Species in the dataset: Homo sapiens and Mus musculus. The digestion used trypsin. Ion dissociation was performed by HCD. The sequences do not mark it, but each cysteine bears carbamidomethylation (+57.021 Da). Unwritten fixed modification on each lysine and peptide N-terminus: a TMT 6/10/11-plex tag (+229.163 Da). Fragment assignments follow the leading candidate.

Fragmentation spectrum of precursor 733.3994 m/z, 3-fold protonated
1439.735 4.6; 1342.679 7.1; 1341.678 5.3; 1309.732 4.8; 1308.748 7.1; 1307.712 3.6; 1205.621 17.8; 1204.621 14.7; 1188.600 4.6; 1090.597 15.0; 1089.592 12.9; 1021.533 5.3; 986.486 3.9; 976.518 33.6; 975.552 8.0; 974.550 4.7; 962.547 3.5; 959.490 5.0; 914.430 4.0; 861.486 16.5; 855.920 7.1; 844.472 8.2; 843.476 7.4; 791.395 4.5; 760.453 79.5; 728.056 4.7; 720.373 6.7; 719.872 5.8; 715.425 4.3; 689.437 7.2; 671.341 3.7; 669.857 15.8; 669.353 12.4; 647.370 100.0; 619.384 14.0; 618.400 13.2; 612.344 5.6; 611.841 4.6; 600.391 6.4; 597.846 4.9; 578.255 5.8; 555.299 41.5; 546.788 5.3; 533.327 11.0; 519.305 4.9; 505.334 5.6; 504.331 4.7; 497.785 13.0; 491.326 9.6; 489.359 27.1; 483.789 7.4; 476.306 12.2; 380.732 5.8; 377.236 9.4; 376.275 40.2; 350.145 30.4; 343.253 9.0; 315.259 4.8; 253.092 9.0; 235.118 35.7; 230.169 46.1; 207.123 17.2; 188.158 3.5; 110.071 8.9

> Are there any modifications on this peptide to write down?
No modifications to list.

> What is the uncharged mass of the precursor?
Subtract 1.00728 from the m/z and multiply the result by 3: 2197.176 Da.

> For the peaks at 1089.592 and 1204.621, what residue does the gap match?
Gap 115.029: aspartate (D), residue mass 115.027.

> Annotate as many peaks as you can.
110.071 (imm H); 207.123 (int PH-28); 230.169 (whole tag); 235.118 (int PH); 253.092 (int HD); 350.145 (int PHD); 376.275 (y1); 377.236 (b1); 476.306 (b2); 489.359 (y2); 497.785 (b7^2); 505.334 (a3); 533.327 (b3); 546.788 (b8-17^2); 555.299 (b8^2); 578.255 (int PHDID); 600.391 (y3-18); 611.841 (b9^2); 612.344 (b9^2 isotope); 618.400 (y3); 647.370 (b4); 669.353 (b10^2); 669.857 (b10^2 isotope); 671.341 (y9^2); 719.872 (y10^2); 720.373 (y10^2 isotope); 760.453 (b5); 843.476 (y5-18); 861.486 (y5); 959.490 (y6-17); 976.518 (y6); 1089.592 (y7); 1090.597 (y7 isotope); 1204.621 (y8); 1205.621 (y8 isotope); 1341.678 (y9); 1342.679 (y9 isotope)

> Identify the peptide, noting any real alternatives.
FVGNLPHDIDENELK
Estimated probability: 0.99